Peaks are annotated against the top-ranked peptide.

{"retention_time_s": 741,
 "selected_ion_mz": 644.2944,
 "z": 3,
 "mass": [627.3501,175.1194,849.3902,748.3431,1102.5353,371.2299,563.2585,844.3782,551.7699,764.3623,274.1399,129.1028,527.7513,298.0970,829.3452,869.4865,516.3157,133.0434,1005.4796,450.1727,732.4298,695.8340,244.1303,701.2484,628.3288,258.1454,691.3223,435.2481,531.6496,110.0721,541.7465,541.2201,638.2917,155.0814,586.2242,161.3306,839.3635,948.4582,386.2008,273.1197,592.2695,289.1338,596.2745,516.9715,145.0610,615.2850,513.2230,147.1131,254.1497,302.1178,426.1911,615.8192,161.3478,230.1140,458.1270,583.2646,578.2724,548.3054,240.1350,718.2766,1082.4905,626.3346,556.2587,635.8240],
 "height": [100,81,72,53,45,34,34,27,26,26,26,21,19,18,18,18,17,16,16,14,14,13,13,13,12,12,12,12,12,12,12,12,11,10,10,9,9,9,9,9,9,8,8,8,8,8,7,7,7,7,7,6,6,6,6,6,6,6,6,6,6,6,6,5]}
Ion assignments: y(1) = 175.1194 | y(3) = 450.1727 | y(4) = 563.2585 | y(5) = 691.3223 | y(6) = 748.3431 | y(7) = 849.3902 | y(8) = 948.4582 | y(9) = 1005.4796 | y(10) = 1102.5353 | y(10)^2+ = 551.7699 | y(11)^2+ = 615.8192 | y(12)^2+ = 695.8340 | y(13)^2+ = 764.3623 | y(14)^2+ = 844.3782 | y(15)^3+ = 596.2745 | y(16)^3+ = 615.2850 | b(2) = 145.0610 | b(3) = 244.1303 | b(5) = 541.2201 | b(6) = 701.2484 | b(7) = 829.3452 | b(10) = 1082.4905 | b(10)^2+ = 541.7465 | b(11)^2+ = 592.2695 | y(2)-NH3 = 273.1197 | b(11)-H2O^2+ = 583.2646 | a(5) = 513.2230 | prec-H2O^3+ = 638.2917 | int. PG = 155.0814 | int. GVT-H2O = 240.1350 | int. PGV = 254.1497 | int. GVT = 258.1454 | int. C(cam)K = 289.1338 | int. C(cam)H = 298.0970 | int. VTGQ = 386.2008 | int. HC(cam)K = 426.1911 | int. C(cam)HC(cam) = 458.1270 | int. C(cam)HC(cam)K = 586.2242 | H immonium = 110.0721 | C(cam) immonium = 133.0434
Suggested sequence: SGVC(cam)HC(cam)KPGVTGQLC(cam)DR
Estimated confidence: 99%
Modified residues: carbamidomethylation on C4, carbamidomethylation on C6 and carbamidomethylation on C15 | Calculated mass: 1929.8608 Da | Precursor error: +0.3 ppm | Matched intensity: 65% | Bond coverage: 15 of 16 | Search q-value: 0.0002 | Taxon: Danio rerio | Observed mass: 1929.861 Da | Order not fixed by the main ion series: C15-D16

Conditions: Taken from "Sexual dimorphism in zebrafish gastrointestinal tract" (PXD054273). This one is from Danio rerio. Sample details: material: gastrointestinal tract. Proteins were proteolysed with trypsin. Fragmentation: HCD; instrument: Q Exactive HF.